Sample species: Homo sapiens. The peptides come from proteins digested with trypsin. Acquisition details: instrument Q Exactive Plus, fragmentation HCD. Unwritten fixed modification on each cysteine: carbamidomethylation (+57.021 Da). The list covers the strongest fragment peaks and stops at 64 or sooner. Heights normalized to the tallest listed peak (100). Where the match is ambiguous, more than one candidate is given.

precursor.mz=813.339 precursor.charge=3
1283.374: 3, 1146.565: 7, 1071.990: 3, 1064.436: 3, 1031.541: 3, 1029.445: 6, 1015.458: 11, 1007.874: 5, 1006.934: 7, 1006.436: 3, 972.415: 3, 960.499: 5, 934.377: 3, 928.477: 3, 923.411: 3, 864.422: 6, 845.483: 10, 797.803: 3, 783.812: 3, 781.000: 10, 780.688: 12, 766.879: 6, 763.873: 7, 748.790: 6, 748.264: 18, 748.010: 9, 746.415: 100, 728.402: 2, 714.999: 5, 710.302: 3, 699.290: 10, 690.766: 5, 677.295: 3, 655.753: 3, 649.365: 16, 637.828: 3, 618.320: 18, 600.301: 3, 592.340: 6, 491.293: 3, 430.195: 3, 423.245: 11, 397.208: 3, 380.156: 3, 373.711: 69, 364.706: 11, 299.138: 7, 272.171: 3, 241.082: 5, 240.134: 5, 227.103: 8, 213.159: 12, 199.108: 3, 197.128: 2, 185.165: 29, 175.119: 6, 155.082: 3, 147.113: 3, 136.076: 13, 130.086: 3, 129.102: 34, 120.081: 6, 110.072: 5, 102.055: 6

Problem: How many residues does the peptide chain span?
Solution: A total of 21 residues.

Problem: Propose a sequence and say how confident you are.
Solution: VLS[+79.9663]DS[+79.9663]EDEEKDADVPGTSTRK
Est. probability: 0.99
Alternatives: none close

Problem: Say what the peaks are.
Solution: y1 = 147.113, y4 = 491.293, y5 = 592.340, y6 = 649.365, y7 = 746.415, y7++ = 373.711, y8 = 845.483, y8++ = 423.245, y9 = 960.499, y10 = 1031.541, y11 = 1146.565, y14++ = 766.879, y17++ = 972.415, b2 = 213.159, b3 = 380.156, y1-H2O = 129.102, y1-NH3 = 130.086, y7-H2O = 728.402, y7-H2O++ = 364.706, y19-H3PO4++ = 1064.436, b4-H3PO4 = 397.208, b12-H3PO4++ = 690.766, b14-H3PO4++ = 797.803, a2 = 185.165, PG internal = 155.082, VP internal = 197.128, KDAD internal = 430.195, imm E = 102.055

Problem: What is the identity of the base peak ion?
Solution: The m/z 746.415 peak is y7, meaning the last 7 residues (PGTSTRK), charge 1+.

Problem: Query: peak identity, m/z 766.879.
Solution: Identity of m/z 766.879: y14++ - the last 14 residues (EEKDADVPGTSTRK), charge 2+.